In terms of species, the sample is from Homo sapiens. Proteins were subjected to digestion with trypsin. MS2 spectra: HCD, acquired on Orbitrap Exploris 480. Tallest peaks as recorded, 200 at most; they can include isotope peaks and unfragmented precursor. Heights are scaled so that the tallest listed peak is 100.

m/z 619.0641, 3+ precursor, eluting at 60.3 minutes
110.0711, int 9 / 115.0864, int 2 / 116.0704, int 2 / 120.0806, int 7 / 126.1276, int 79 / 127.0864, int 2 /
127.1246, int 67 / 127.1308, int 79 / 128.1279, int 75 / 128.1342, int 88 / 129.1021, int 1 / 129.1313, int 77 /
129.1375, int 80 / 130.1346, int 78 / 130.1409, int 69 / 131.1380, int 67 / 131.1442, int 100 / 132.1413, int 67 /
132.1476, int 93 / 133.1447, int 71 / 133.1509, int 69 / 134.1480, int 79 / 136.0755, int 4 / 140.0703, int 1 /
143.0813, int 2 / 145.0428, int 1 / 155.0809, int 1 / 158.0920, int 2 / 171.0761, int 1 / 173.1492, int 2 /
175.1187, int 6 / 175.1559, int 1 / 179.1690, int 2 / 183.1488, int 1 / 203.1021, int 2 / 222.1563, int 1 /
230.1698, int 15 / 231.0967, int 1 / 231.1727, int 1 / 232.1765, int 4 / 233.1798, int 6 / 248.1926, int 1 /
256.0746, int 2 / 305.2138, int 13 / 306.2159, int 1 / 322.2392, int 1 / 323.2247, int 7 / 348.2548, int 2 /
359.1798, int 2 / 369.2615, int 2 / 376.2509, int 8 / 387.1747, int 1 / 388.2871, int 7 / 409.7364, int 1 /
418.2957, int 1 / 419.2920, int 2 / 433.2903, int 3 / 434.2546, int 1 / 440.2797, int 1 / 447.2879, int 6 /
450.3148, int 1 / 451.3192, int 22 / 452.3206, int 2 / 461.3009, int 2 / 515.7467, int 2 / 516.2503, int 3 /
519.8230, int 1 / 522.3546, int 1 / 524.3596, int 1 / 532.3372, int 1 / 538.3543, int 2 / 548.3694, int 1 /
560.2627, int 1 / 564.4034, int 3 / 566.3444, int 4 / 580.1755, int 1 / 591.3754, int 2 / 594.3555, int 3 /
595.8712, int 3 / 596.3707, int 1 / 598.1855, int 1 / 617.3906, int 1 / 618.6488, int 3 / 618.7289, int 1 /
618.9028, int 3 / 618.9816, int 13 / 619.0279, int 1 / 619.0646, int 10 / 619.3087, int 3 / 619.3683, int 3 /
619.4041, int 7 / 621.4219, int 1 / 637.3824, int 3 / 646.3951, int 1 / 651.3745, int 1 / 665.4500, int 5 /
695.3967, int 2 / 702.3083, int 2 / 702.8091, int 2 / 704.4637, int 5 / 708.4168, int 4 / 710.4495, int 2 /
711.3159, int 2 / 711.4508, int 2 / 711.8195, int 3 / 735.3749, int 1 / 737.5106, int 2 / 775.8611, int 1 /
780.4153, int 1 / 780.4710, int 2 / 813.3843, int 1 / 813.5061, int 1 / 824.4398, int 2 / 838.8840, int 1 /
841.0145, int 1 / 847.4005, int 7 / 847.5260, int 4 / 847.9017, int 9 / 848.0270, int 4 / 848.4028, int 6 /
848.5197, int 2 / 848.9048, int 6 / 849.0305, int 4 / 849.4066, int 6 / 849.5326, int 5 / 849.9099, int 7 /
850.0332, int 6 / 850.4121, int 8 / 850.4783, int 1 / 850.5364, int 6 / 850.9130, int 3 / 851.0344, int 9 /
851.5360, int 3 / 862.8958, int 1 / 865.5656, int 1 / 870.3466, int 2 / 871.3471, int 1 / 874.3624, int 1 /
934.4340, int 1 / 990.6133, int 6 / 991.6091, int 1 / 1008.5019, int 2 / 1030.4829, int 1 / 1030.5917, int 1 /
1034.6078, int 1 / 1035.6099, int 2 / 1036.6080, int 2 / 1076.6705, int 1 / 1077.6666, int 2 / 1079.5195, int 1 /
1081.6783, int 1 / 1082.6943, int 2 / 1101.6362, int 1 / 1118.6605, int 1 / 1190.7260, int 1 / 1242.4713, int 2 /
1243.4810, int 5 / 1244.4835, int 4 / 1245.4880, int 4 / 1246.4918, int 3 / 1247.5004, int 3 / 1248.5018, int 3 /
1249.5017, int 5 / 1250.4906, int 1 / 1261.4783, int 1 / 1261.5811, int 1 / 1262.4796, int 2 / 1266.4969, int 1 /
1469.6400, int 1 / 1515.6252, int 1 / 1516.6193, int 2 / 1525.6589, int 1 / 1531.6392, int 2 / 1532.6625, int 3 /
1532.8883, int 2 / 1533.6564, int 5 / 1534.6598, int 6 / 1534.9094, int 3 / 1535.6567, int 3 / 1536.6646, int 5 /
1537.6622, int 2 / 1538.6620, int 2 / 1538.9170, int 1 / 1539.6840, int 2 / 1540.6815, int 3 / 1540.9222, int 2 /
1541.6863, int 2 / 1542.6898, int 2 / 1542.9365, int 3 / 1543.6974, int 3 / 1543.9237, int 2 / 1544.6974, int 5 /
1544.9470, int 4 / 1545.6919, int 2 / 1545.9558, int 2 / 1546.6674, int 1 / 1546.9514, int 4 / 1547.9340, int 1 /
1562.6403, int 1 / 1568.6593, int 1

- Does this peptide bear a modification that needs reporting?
  Yes (a TMTpro tag on the N-terminus, a TMTpro tag on K1 and a TMTpro tag on K8).

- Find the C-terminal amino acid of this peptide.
  Residue: lysine (K).

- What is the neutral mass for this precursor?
  The expression (m/z − 1.00728) × 3 evaluates to 1854.170 Da.

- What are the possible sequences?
  #1 (tmtpro)-K(tmtpro)QPLDTLK(tmtpro) | near certain, 99%

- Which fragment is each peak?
  131.1442 tag reporter; 132.1476 tag reporter; 128.1342 tag reporter; 129.1375 tag reporter; 126.1276 tag reporter; 127.1308 tag reporter; 134.1480 tag reporter; 130.1346 tag reporter; 129.1313 tag reporter; 128.1279 tag reporter; 133.1447 tag reporter; 133.1509 tag reporter; 130.1409 tag reporter; 127.1246 tag reporter; 131.1380 tag reporter; 132.1413 tag reporter; 451.3192 y1; 305.2138 intact tag; 619.0646 p+++; 619.4041 p+++ isotope; 990.6133 y6; 447.2879 y5++; 665.4500 y3; 595.8712 b5++; 433.2903 b2++; 564.4034 y2; 780.4710 y4; 369.2615 b1++; 538.3543 b4++; 737.5106 b1; 452.3206 y1 isotope; 865.5656 b2; 991.6091 y6 isotope; 306.2159 intact tag isotope; 1190.7260 b5; 1101.6362 y7-NH3; 596.3707 b5++ isotope; 646.3951 b6++

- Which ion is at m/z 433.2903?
  The ion at m/z 433.2903 is b2++, corresponding to the first 2 residues (KQ), charge 2+.

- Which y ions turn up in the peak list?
  y1, y2, y3, y4, y5 and y6.

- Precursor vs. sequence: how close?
  Theory gives m/z 619.0659; the error is then -3.0 ppm.

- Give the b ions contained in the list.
  b1, b2, b4, b5 and b6.